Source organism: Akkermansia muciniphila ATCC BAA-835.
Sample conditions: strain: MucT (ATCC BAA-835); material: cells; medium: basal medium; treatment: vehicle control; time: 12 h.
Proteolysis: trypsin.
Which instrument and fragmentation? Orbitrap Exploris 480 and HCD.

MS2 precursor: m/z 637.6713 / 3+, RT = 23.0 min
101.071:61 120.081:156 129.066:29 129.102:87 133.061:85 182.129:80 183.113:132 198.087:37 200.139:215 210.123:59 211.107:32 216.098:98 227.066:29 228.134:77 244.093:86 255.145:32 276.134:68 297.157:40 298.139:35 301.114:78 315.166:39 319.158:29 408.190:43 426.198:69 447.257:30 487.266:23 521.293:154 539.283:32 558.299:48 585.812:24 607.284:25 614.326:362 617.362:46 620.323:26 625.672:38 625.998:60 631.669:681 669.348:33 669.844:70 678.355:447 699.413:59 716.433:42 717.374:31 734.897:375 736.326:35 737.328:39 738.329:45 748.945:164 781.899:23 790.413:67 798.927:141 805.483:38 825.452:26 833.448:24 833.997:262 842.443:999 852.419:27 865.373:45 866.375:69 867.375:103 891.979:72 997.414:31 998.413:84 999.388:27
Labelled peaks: 487.266 = y4 | 558.299 = y5 +A | 521.293 = y9 2+ | 585.812 = y10 2+ +E | 614.326 = y11 2+ +G | 678.355 = y12 2+ +Q | 734.897 = y13 2+ +L | 798.927 = y14 2+ +Q | 842.443 = y15 2+ +S | 891.979 = y16 2+ +V | 228.134 = b2 +QV | 315.166 = b3 +S | 255.145 = y2-NH3 | 669.348 = y12-H2O 2+ | 669.844 = y12-NH3 2+ | 790.413 = y14-NH3 2+ | 210.123 = b2-H2O | 211.107 = b2-NH3 | 297.157 = b3-H2O | 298.139 = b3-NH3 | 426.198 = b4-NH3 | 539.283 = b5-NH3 | 852.419 = b8-H2O | 101.071 = a1 | 200.139 = a2 | 631.669 = parent-H2O 3+ | 198.087 = int SQ-H2O | 216.098 = int SQ
Best match: QVSQLQGEVREVASQPR, probability 99%
Mods: none
Elemental formula: C79H135N27O28
Explained intensity: 66%
Cleavages seen: 10 of 16
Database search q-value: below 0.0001
Source protein: Uncharacterized protein (Amuc_1426, B2UKX5)
Protein's organism: Akkermansia muciniphila
Residues the ladder does not order: V9-V12, S14-R17
Probably mixed in: GAFMEEACNATK, charge 2, m/z 636.27; its peaks: 129.066 = b2 | 276.134 = b3 | 607.284 = y6 | 736.326 = y7 | 865.373 = y8